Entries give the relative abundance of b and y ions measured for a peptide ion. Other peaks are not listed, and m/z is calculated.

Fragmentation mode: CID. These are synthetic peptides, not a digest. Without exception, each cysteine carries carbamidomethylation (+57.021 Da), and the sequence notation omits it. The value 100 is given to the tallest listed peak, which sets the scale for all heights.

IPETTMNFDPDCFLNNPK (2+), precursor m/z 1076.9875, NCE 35
340.187 1 b3
358.208 2 y3
441.234 1 b4
472.251 4 y4
542.282 5 b5
585.336 5 y5
673.323 4 b6
732.404 5 y6
787.365 8 b7
806.350 1 y13++
892.435 18 y7
907.398 3 y15++
934.434 11 b8
1007.461 2 y8
1020.445 23 y17++
1049.461 65 b9
1104.514 100 y9
1219.541 43 y10
1261.541 9 b11
1366.610 18 y11
1421.571 2 b12
1480.653 21 y12
1568.640 2 b13
1611.693 10 y13
1681.724 3 b14
1712.741 6 y14
1795.767 2 b15
1813.788 2 y15
1909.810 4 b16
1942.831 2 y16

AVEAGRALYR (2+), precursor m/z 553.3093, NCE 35
171.113 8 b2
175.119 14 y1
300.155 6 b3
338.182 10 y2
371.193 2 b4
403.735 100 y7++
451.266 8 y3
466.253 4 b9++
468.257 10 y8++
517.791 12 y9++
522.303 28 y4
584.315 8 b6
655.352 4 b7
768.436 14 b8
931.500 36 b9

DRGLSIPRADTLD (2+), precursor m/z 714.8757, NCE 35
272.135 3 b2
442.241 1 b4
448.259 4 b8++
483.778 15 b9++
494.259 2 y9++
529.273 2 b5
534.241 3 y5
541.291 38 b10++
550.801 2 y10++
591.815 6 b11++
642.357 8 b6
648.357 21 b12++
657.362 100 y12++
690.342 2 y6
739.410 1 b7
787.394 8 y7
900.479 2 y8
987.511 4 y9
1100.595 1 y10
1157.616 7 y11

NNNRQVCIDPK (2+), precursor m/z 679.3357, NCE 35
244.166 29 y2
632.307 1 y5
726.364 1 b6
999.479 3 b8
1114.506 100 b9

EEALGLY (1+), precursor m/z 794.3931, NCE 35
259.092 1 b2
295.165 1 y2
330.130 5 b3
352.187 1 y3
443.214 8 b4
465.271 9 y4
500.235 14 b5
536.308 8 y5
613.319 100 b6

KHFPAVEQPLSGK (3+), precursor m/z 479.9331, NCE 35
147.113 5 y1
204.134 4 y2
207.118 3 b3++
251.155 16 y5++
266.161 9 b2
291.166 19 y3
315.184 3 y6++
340.698 35 b6++
379.706 10 y7++
404.250 9 y4
405.219 37 b7++
413.230 27 b3
429.240 13 y8++
464.759 20 y9++
469.248 68 b8++
501.303 100 y5
510.282 3 b4
513.285 29 y10++
517.775 6 b9++
574.317 9 b10++
581.319 20 b5
586.819 24 y11++
617.833 13 b11++
629.362 24 y6
646.343 19 b12++
655.349 10 y12++
680.388 22 b6
758.404 32 y7
809.430 6 b7
857.473 5 y8
937.489 4 b8

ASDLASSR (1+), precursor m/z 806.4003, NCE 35
274.103 1 b3
349.183 1 y3
387.187 2 b4
420.220 2 y4
458.225 2 b5
533.304 100 y5
648.331 5 y6

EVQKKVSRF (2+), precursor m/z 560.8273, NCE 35
357.177 12 b3
409.219 29 y3
446.772 18 y7++
478.288 100 b8++
496.306 41 y8++
508.288 82 y4
613.367 12 b5
636.383 100 y5
764.478 41 y6
892.536 12 y7

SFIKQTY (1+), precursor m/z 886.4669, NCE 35
348.192 13 b3
411.187 5 y3
476.287 13 b4
539.282 29 y4
604.345 80 b5
652.366 20 y5
705.393 100 b6

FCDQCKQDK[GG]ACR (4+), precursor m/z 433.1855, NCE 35
175.119 6 y1
203.597 2 y3++
216.780 1 y4+++
308.106 21 b2
324.666 51 y4++
335.150 43 y2
382.179 9 y5++
393.850 8 y8+++
406.187 74 y3
420.162 7 b6++
423.133 26 b3
442.185 5 b9+++
446.209 3 y6++
465.864 12 b10+++
474.879 56 y10+++
484.192 7 b7++
510.256 18 y7++
519.208 4 b11+++
528.222 100 y11+++
541.705 38 b8++
551.192 16 b4
590.271 20 y8++
648.325 4 y4
654.301 7 y9++
662.774 3 b9++
711.223 4 b5
711.814 1 y10++
763.352 1 y5
839.317 2 b6

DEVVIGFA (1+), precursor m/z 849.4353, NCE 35
245.077 1 b2
344.145 6 b3
407.229 9 y4
443.214 14 b4
506.297 4 y5
556.298 22 b5
605.366 2 y6
613.319 17 b6
760.388 100 b7

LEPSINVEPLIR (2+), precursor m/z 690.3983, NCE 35
243.134 3 b2
498.340 6 y4
540.303 4 b5
569.335 100 y10++
627.382 10 y5
633.856 2 y11++
654.346 4 b6
726.451 4 y6
753.414 4 b7
840.494 10 y7
882.457 4 b8
953.578 2 y8
1137.663 8 y10
1205.678 1 b11

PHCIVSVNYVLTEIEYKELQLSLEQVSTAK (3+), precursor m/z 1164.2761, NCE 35
395.150 9 b3
406.230 9 y4
454.226 5 b8++
505.298 7 y5
508.234 11 b4
535.758 5 b9++
538.303 7 y10++
585.292 5 b10++
607.302 16 b5
633.357 11 y6
641.834 5 b11++
692.358 2 b12++
694.334 7 b6
723.396 5 y13++
756.879 5 b13++
762.399 16 y7
787.443 9 y14++
793.403 11 b7
813.421 5 b14++
868.975 23 y15++
875.483 18 y8
877.943 11 b15++
907.445 20 b8
933.496 14 y16++
959.474 7 b16++
962.515 45 y9
990.038 11 y17++
1023.522 16 b17++
1054.560 16 y18++
1070.509 23 b9
1075.599 68 y10
1088.043 20 b18++
1105.083 14 y19++
1144.585 30 b19++
1169.577 9 b10
1203.658 23 y11
1208.615 18 b20++
1211.160 20 y21++
1265.156 34 b21++
1282.661 25 b11
1292.691 16 y22++
1308.672 23 b22++
1316.742 27 y12
1349.713 55 y23++
1365.215 18 b23++
1383.709 11 b12
1429.736 14 b24++
1442.763 64 y25++
1445.785 27 y13
1492.297 18 y26++
1493.765 43 b25++
1512.752 7 b13
1543.299 11 b26++
1548.839 57 y27++
1573.880 9 y14
1586.815 11 b27++
1625.836 18 b14
1628.855 100 y28++
1672.858 5 b29++
1697.384 7 y29++
1736.943 5 y15
1754.878 7 b15
1865.985 5 y16